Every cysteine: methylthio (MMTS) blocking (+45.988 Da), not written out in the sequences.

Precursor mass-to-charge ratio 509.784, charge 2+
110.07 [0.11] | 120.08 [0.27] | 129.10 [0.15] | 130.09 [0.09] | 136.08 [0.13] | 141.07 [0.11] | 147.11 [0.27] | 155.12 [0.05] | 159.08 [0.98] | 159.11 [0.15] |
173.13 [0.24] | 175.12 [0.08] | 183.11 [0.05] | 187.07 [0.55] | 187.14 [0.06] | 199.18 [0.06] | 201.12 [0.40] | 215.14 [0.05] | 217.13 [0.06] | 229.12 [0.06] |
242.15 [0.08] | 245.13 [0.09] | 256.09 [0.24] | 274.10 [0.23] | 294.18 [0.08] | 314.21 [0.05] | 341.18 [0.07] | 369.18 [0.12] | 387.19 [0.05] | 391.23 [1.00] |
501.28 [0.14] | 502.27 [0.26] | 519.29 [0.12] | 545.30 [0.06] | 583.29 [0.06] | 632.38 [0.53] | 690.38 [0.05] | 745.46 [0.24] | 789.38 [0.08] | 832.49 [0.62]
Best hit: DASLLQPFK
Posterior probability: 99%
Monoisotopic mass: 1017.5495 Da
Matched intensity: 85%
Bonds covered: 7 of 8
Protein: NAD kinase (Nadk, A0A8I6AFT7)
Precursor neutral mass: 1017.553 Da
Order not fixed by the main ion series: D1-A2
Fragment assignments: 391.23 (y3) | 159.08 (a2) | 832.49 (y7) | 187.07 (b2) | 632.38 (y5) | 201.12 (internal SL) | 120.08 (F immonium) | 147.11 (y1) | 502.27 (y4-NH3) | 745.46 (y6) | 256.09 (b3-H2O) | 173.13 (internal SL-CO) | 274.10 (b3) | 129.10 (y1-H2O) | 501.28 (y4-H2O) | 369.18 (b4-H2O) | 519.29 (y4) | 245.13 (internal PF) | 130.09 (y1-NH3) | 242.15 (internal LQ) | 294.18 (y2) | 217.13 (internal PF-CO) | 183.11 (internal SL-H2O) | 314.21 (internal SLL) | 387.19 (b4)

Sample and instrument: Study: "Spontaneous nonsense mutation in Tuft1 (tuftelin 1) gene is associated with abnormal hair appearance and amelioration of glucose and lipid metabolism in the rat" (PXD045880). Origin (species): Rattus norvegicus. Liver powder solubilised in 1% SDS, reduced with TCEP, alkylated with MMTS, SP4 cleanup, Lys-C/trypsin digestion, C18 desalting; 50 cm C18 nanoLC, 120 min gradient, Orbitrap Exploris 480 DDA with FAIMS (-40/-60 V). Recorded for this sample: strain: BXH6 recombinant inbred; material: liver; genotype: wild type. The proteins were cleaved with trypsin. MS instrument: Orbitrap Exploris 480 | fragmentation: HCD.